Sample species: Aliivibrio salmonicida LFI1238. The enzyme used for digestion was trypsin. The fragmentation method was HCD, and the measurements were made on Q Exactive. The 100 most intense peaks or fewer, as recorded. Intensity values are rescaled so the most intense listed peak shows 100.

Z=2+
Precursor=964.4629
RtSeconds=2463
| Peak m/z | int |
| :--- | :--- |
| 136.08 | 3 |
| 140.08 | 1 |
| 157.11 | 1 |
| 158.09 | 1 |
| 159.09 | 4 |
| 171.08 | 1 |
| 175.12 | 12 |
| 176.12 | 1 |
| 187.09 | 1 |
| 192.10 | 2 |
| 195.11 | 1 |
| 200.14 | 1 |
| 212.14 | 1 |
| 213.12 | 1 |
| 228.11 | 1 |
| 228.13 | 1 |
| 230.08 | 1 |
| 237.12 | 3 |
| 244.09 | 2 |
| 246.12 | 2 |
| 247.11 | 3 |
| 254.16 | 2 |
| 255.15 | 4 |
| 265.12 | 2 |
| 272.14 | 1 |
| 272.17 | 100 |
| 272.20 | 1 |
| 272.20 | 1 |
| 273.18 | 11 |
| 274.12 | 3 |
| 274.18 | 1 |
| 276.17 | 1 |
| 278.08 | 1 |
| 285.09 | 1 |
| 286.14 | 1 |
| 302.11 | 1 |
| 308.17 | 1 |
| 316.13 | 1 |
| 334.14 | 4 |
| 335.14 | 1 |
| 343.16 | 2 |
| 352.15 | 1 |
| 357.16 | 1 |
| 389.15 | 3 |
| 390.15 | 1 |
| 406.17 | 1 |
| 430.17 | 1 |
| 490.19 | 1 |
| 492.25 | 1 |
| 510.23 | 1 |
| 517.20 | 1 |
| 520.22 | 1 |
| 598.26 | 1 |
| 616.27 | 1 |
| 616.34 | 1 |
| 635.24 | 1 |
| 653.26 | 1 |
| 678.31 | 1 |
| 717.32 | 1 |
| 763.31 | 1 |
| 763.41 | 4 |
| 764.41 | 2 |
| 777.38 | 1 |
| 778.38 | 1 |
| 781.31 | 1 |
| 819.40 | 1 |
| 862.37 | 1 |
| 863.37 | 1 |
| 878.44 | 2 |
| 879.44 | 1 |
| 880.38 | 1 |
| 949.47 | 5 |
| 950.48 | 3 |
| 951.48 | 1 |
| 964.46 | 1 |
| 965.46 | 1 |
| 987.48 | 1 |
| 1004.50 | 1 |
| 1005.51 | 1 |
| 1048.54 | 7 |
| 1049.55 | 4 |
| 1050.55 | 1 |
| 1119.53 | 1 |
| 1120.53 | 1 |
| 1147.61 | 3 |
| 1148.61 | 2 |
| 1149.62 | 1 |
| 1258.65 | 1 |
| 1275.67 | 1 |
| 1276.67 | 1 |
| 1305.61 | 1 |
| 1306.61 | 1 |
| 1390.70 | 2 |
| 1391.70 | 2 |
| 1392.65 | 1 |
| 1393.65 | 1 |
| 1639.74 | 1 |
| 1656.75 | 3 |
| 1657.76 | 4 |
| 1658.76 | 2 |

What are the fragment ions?
136.08 immonium Y | 157.11 y1-H2O | 158.09 y1-NH3 | 159.09 immonium W | 175.12 y1 | 176.12 y1 isotope | 200.14 QV-CO internal | 228.13 QV internal | 237.12 a2 | 244.09 DQ internal | 246.12 SW-CO internal | 247.11 b2-H2O | 254.16 y2-H2O | 255.15 y2-NH3 | 265.12 b2 | 272.17 y2 | 273.18 y2 isotope | 274.12 SW internal | 274.18 y2 2nd isotope | 276.17 FK internal | 286.14 VAD internal | 302.11 WD internal | 334.14 b3-H2O | 335.14 b3-H2O isotope | 343.16 DQV internal | 352.15 b3 | 389.15 SWD internal | 390.15 SWD internal isotope | 430.17 WDQ internal | 490.19 TSWD internal | 492.25 DFKT internal | 517.20 SWDQ internal | 520.22 b4-H2O | 616.34 y5 | 635.24 b5-H2O | 653.26 b5 | 763.31 b6-H2O | 763.41 y6 | 764.41 y6 isotope | 781.31 b6 | 862.37 b7-H2O | 863.37 b7-H2O isotope | 878.44 y7 | 879.44 y7 isotope | 880.38 b7 | 949.47 y8 | 950.48 y8 isotope | 951.48 y8 2nd isotope | 1048.54 y9 | 1049.55 y9 isotope | 1050.55 y9 2nd isotope | 1147.61 y10 | 1148.61 y10 isotope | 1149.62 y10 2nd isotope | 1258.65 y11-NH3 | 1275.67 y11 | 1276.67 y11 isotope | 1390.70 y12 | 1391.70 y12 isotope | 1656.75 b14 | 1657.76 b14 isotope | 1658.76 b14 2nd isotope

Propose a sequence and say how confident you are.
YTSWDQVVADFKTDPR
Estimated confidence: 99%